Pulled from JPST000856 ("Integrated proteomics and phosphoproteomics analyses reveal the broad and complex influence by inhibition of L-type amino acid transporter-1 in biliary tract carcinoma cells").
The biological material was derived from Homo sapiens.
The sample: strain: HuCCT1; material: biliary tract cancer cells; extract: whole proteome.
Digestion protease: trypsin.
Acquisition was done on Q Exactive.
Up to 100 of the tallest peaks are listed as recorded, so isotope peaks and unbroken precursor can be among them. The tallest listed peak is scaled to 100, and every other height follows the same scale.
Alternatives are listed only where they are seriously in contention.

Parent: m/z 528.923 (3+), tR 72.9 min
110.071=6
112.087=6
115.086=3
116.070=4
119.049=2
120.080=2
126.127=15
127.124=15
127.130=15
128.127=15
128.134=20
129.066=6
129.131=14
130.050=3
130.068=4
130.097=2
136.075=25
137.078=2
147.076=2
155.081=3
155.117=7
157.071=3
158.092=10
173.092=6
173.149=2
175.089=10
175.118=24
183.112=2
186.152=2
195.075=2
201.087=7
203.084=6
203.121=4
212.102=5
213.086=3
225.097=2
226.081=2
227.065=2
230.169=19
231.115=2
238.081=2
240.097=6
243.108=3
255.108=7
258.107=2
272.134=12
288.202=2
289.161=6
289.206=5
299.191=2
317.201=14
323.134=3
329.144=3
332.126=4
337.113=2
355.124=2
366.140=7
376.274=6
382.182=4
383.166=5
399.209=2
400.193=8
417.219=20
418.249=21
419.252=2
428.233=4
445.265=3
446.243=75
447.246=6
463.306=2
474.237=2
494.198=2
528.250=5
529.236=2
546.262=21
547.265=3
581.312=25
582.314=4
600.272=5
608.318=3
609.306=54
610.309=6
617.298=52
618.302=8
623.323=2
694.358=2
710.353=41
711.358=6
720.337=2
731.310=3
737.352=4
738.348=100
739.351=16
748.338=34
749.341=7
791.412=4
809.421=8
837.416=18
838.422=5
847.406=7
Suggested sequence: (tmt)-SQ(deam)YEVMAEQNR, probability 99%
PTMs: a TMT 6/10/11-plex tag on the N-terminus and deamidation on Q2; Theoretical neutral mass: 1583.7453 Da; Cleavages seen: 10 of 10; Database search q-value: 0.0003; Protein: Keratin, type I cytoskeletal 19 (KRT19, P08727)
Interpreted peaks: 112.09 R-NH3 immonium, 126.13 reporter, 127.12 reporter, 127.13 reporter, 128.13 reporter, 128.13 reporter, 129.13 reporter, 136.08 Y immonium, 137.08 Y immonium isotope, 158.09 y1-NH3, 173.09 int AE-CO, 175.09 int MA-CO, 175.12 y1, 201.09 int AE, 203.08 int MA, 203.12 int VM-CO, 230.17 whole tag, 231.12 int VM, 240.10 int EQ-H2O, 243.11 int QN, 258.11 int EQ, 272.13 y2-NH3, 289.16 y2, 289.21 a1, 317.20 b1, 329.14 int AEQ, 332.13 int MAE, 399.21 y3-H2O, 400.19 y3-NH3, 417.22 y3, 418.25 a2, 419.25 a2 isotope, 428.23 b2-H2O, 446.24 b2, 447.25 b2 isotope, 528.25 y4-H2O, 546.26 y4, 547.27 y4 isotope, 581.31 a3, 582.31 a3 isotope, 600.27 y5-NH3, 609.31 b3, 610.31 b3 isotope, 617.30 y5, 618.30 y5 isotope, 710.35 a4, 711.36 a4 isotope, 720.34 b4-H2O, 731.31 y6-NH3, 738.35 b4, 739.35 b4 isotope, 748.34 y6, 749.34 y6 isotope, 809.42 a5, 837.42 b5, 838.42 b5 isotope, 847.41 y7